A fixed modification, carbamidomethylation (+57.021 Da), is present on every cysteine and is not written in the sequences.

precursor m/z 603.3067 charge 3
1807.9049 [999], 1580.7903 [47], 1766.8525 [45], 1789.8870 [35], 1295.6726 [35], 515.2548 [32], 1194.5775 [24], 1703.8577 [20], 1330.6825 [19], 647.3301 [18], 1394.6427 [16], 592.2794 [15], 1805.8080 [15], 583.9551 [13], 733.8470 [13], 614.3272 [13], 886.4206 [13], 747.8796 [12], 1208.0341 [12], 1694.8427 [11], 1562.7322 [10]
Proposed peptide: NLSYHVHK[hydroxyisobutyryl]EVPGADR (confidence 35%) or anything else (confidence 65%)
Annotation:
* 515.2548 = y5
* 614.3272 = y6
* 647.3301 = b10(2+)
* 1194.5775 = b9
* 1330.6825 = y11
* 1580.7903 = y13
* 1807.9049 = parent

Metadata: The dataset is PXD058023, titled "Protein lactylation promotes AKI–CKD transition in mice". The material is from Mus musculus. Conditions of this sample: material: kidney. Proteolysis was carried out with trypsin. The peptides were measured on timsTOF Pro. Peaks come from MaxQuant's processed lists, in which most multiply charged fragments are given as 1+.